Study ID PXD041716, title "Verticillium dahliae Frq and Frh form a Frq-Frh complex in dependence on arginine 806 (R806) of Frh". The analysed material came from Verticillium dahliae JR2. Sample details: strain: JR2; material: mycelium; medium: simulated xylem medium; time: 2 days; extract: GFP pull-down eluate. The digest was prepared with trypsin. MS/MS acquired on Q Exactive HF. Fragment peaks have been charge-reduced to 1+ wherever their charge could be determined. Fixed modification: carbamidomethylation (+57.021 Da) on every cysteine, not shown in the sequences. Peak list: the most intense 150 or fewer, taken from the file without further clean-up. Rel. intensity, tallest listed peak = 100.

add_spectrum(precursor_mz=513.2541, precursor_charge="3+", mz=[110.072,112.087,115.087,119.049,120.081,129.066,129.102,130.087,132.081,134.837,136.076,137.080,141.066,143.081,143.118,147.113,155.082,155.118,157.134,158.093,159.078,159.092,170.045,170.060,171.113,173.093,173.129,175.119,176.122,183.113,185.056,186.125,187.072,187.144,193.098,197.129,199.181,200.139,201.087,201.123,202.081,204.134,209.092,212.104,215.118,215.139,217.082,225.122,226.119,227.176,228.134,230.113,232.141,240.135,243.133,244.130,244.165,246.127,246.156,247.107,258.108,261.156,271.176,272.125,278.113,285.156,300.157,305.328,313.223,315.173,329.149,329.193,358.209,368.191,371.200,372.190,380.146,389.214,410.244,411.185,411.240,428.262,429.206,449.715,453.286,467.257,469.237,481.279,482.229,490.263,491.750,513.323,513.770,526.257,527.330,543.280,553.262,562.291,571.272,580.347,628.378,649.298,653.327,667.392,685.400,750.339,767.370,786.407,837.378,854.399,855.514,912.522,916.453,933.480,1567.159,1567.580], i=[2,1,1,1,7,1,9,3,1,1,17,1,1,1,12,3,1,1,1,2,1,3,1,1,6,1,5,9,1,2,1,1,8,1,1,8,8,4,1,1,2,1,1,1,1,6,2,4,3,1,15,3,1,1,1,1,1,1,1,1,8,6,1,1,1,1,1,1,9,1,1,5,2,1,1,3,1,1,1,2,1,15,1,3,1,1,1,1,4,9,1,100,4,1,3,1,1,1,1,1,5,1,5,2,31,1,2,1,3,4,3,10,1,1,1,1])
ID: ELGEAALSNYTQNK, probability 99%
Modified residues: none | Formula: C65H104N18O25 | Precursor error: -1.0 ppm | Cleavages seen: 10 of 13 | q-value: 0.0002 | Measured neutral mass: 1536.740 Da
What each peak is:
129.102 → y1-H2O
130.087 → y1-NH3
136.076 → immonium Y
137.080 → immonium Y iso1
147.113 → y1
215.139 → a2
225.122 → b2-H2O
243.133 → b2
244.130 → y2-NH3
258.108 → int. GEA
261.156 → y2
272.125 → int. EAA
300.157 → b3
372.190 → y3-NH3
389.214 → y3
411.185 → b4-H2O
482.229 → b5-H2O
490.263 → y4
543.280 → a6
553.262 → b6-H2O
571.272 → b6
653.327 → y5
750.339 → y6-NH3
767.370 → y6
837.378 → y7-NH3
854.399 → y7